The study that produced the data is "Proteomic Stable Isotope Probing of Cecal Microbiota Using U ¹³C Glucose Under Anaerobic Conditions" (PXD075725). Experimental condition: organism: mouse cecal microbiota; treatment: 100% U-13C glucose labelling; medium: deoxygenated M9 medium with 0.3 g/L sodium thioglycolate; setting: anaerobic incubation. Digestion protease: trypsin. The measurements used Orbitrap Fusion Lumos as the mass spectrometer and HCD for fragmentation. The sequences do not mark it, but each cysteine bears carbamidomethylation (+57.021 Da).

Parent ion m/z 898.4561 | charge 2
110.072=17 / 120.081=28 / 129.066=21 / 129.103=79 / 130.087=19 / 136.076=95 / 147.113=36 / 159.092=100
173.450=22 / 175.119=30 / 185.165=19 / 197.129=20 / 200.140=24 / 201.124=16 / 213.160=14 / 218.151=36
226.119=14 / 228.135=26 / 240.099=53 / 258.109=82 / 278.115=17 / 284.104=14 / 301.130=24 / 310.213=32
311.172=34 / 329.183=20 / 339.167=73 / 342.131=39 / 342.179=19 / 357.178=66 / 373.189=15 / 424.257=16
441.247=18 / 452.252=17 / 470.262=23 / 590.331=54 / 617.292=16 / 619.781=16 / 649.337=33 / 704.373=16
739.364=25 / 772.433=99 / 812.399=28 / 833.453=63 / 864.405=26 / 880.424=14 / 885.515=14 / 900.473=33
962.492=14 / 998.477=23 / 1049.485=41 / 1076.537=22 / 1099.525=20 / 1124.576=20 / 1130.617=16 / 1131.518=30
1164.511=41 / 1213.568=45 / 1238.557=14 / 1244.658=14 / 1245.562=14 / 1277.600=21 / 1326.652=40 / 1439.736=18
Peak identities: 147.113 -> y1 +K, 649.337 -> y6, 812.399 -> y7 +Y, 998.477 -> y8 +W, 1099.525 -> y9 +T, 1213.568 -> y10 +N, 1326.652 -> y11 +I, 1439.736 -> y12 +I, 258.109 -> b2 +EQ, 357.178 -> b3 +V, 470.262 -> b4 +I, 129.103 -> y1-H2O, 130.087 -> y1-NH3, 240.099 -> b2-H2O, 339.167 -> b3-H2O, 452.252 -> b4-H2O, 329.183 -> a3, 278.115 -> int. YGG, 136.076 -> imm Y, 159.092 -> imm W
Call: EQVIINTWYGGEMKK
Chance of being right: 75%
Close rivals: EQVILNTWYGGEMKK (25%)
These differ only by I and L, which have the same mass.
Precursor neutral mass: 1794.898 Da